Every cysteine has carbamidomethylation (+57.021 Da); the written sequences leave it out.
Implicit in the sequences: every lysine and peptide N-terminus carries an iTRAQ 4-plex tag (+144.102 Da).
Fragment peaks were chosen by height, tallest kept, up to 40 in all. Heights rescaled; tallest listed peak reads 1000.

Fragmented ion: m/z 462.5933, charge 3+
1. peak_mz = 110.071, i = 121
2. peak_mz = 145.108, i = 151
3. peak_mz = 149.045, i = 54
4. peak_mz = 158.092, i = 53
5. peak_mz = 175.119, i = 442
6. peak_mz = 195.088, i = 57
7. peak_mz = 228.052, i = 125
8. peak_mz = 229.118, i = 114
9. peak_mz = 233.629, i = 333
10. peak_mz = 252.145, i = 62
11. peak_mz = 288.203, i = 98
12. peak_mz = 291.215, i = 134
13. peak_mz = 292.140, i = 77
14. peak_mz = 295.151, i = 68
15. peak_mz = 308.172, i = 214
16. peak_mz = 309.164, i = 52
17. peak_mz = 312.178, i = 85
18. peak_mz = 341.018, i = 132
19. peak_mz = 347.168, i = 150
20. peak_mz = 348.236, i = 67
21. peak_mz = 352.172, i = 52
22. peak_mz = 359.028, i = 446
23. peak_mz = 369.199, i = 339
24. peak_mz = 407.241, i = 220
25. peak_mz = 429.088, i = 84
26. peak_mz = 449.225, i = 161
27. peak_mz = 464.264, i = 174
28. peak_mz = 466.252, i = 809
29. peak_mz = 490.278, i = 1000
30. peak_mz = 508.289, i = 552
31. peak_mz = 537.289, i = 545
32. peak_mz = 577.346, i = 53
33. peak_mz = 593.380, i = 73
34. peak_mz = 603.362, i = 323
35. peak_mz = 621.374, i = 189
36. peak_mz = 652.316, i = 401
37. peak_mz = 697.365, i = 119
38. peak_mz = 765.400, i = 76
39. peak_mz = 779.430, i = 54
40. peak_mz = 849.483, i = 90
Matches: {"YVTIIDAPGHR": "confident"}
Mods: only the fixed ones
Monoisotopic mass: 1384.7585 Da
Cleavages seen: 10 of 10
Protein: Elongation factor 1-alpha 1 (Eef1a1, P10126)
Residues: 86-96
Organism: Mus musculus
Termini: one end was not made by the enzyme
Order not shown by the fragments: none
Explained peaks: 110.071 [immonium H] | 145.108 [intact tag] | 158.092 [y1-NH3] | 175.119 [y1] | 195.088 [int GH] | 229.118 [int ID] | 233.629 [y4 2+] | 292.140 [int PGH] | 295.151 [y2-NH3] | 308.172 [b1] | 312.178 [y2] | 352.172 [y3-NH3] | 369.199 [y3] | 407.241 [b2] | 449.225 [y4-NH3] | 466.252 [y4] | 508.289 [b3] | 537.289 [y5] | 593.380 [a4] | 603.362 [b4-H2O] | 621.374 [b4] | 652.316 [y6] | 765.400 [y7] | 849.483 [b6]

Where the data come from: Sampled organism(s): Mus musculus. Conditions of this sample: material: sperm; itraq mix: Cmtm4 knockout and wild type. Digestion: trypsin. Instrument used: Q Exactive.